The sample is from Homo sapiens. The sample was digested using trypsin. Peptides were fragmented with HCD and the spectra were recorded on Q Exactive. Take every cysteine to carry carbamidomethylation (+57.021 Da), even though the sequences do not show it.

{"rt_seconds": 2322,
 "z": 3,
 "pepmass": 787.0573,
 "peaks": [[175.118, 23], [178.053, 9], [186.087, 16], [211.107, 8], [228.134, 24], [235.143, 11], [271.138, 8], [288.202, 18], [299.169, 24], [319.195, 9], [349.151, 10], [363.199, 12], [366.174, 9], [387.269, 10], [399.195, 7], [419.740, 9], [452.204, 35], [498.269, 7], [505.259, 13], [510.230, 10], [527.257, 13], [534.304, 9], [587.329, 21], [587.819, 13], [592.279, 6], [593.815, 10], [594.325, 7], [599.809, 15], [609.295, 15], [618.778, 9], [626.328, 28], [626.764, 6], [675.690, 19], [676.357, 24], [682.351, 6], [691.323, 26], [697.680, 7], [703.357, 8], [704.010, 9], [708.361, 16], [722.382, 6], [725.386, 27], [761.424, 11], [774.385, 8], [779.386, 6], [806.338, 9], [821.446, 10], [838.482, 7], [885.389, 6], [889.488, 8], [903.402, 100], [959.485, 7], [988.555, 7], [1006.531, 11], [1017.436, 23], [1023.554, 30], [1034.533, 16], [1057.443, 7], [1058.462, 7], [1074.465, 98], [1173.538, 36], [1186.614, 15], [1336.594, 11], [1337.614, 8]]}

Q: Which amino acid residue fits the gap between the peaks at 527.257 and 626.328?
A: The gap comes to 99.071. The residue that fits is valine (V), residue mass 99.068.

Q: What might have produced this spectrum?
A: VQANNVVLGQYVGNPDGEGEATK
Assignment confidence: 99%

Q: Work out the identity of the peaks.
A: y9 903.40, y11 1074.47, y12 1173.54, y9^2+ 452.20, b10 1023.55, b6 626.33, b7 725.39, y7 691.32, b2 228.13, b3 299.17, y10 1017.44, AN internal 186.09, b7-NH3 708.36, b6-NH3 609.30, b11 1186.61, y5 505.26, b5 527.26, b10-NH3 1006.53, y13 1336.59, GQY internal 349.15, b5-NH3 510.23, b8-NH3 821.45, y8 806.34, y3 319.20, VGN internal 271.14, b2-NH3 211.11, ANNV internal 399.20, b8 838.48, y11-NH3 1057.44, y9-H2O 885.39

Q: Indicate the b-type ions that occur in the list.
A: b2, b3, b5, b6, b7, b8, b10 and b11.

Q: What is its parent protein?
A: Glucose-6-phosphate 1-dehydrogenase (G6PD, P11413), residues 298 to 320.